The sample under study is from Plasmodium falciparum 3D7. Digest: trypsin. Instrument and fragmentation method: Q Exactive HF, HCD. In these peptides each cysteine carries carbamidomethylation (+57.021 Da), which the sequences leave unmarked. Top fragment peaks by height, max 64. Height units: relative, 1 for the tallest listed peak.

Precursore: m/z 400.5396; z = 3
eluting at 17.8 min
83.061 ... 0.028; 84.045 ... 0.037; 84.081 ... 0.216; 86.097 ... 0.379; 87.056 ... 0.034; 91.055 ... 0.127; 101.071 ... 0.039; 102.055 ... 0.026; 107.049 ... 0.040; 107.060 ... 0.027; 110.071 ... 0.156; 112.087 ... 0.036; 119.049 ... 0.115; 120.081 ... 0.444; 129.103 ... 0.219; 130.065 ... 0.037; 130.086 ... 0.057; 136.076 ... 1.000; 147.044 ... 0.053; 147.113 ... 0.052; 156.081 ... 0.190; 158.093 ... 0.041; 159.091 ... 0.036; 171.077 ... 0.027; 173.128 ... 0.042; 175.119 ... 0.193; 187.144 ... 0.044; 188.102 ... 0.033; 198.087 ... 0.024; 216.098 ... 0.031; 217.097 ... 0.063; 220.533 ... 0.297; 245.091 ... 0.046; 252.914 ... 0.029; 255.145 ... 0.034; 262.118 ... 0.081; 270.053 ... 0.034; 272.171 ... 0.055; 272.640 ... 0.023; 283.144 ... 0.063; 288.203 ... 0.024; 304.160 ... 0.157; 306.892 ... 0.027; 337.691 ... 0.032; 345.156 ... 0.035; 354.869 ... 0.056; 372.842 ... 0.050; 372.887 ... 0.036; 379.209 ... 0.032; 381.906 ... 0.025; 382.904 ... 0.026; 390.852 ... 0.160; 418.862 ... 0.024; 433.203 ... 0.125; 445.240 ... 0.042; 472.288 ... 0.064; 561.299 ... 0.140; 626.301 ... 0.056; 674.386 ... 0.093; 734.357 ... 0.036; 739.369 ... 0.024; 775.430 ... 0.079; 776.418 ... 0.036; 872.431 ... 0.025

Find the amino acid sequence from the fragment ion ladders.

For precursor m/z 400.5396 and charge 3+: neutral mass 1198.597 Da.

y ladder, read from the C-terminal end, beginning with water plus a proton (19.018):
y1 175.119: +156.101 = R
y2 304.160: +129.041 = E
y3 433.203: +129.043 = E
y4 561.299: +128.096 = K
y5 674.386: +113.087 = L/I
y6 775.430: +101.044 = T
Subtracting the last y ion from MH+: 424.17 = a gap of unknown composition

Combined: <gap 424.17>TLKEER. These steps give only the mass of each gap. Leu and Ile weigh the same, so both are written L.

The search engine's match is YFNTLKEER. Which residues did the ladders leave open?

Gap 424.17 -> YFN (424.175)
Calculated mass 1198.598 Da; observed 1198.597 Da.

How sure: confident, 99%
Fragment ions: 84.05 is imm E-H2O; 84.08 is imm K-NH3; 86.10 is imm L/I; 87.06 is imm N; 102.06 is imm E; 112.09 is imm R-NH3; 120.08 is imm F; 136.08 is imm Y; 158.09 is y1-NH3; 175.12 is y1; 188.10 is internal NT-CO; 198.09 is internal NT-H2O; 216.10 is internal NT; 262.12 is internal FN; 272.64 is y4-NH3++; 283.14 is a2; 304.16 is y2; 337.69 is y5++; 379.21 is y6-H2O++; 433.20 is y3; 445.24 is y7++; 561.30 is y4; 674.39 is y5; 775.43 is y6